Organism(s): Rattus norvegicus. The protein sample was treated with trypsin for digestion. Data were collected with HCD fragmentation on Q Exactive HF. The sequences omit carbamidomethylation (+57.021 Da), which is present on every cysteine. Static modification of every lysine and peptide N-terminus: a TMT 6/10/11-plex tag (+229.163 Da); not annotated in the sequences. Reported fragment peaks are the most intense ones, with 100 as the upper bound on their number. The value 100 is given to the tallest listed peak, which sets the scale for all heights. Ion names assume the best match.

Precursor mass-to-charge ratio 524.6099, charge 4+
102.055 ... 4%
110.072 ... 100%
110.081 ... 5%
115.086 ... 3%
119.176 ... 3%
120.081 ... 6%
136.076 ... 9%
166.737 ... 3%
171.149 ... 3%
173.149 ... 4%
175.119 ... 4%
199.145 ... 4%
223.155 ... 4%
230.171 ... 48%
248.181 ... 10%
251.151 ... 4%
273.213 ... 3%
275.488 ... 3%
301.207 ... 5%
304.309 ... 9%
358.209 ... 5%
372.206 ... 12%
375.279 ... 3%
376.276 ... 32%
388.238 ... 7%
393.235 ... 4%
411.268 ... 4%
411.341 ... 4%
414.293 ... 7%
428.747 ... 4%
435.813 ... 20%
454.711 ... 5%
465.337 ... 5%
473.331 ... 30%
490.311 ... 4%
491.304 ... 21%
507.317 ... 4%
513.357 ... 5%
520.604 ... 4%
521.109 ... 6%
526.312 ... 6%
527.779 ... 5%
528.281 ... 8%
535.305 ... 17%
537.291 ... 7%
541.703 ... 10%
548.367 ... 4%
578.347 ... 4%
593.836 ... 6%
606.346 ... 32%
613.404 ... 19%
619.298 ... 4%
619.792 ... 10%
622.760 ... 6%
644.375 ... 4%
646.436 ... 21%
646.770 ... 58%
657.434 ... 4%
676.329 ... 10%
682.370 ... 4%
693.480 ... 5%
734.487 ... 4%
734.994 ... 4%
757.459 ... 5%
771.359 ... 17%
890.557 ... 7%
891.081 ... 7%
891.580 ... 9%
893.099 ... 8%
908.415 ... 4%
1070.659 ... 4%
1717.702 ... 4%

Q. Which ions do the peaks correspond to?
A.
230.171 → cleaved tag
273.213 → a1
301.207 → b1
376.276 → y1
414.293 → b2
435.813 → b4 2+
465.337 → y4 2+
473.331 → y2
513.357 → b3
541.703 → b9 3+
548.367 → b6 2+
613.404 → y7 2+

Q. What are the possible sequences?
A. ALVKPQAVKPK
Est. probability: 99%
Next best: none in contention

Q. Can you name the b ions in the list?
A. b1, b2, b3, b4, b6 and b9.

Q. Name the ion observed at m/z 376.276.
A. m/z 376.276 = y1; the last residue (K), charge 1+.

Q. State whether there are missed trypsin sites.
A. No.

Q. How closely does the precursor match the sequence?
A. The calculated m/z equals 524.6089; accordingly, the error equals +1.9 ppm.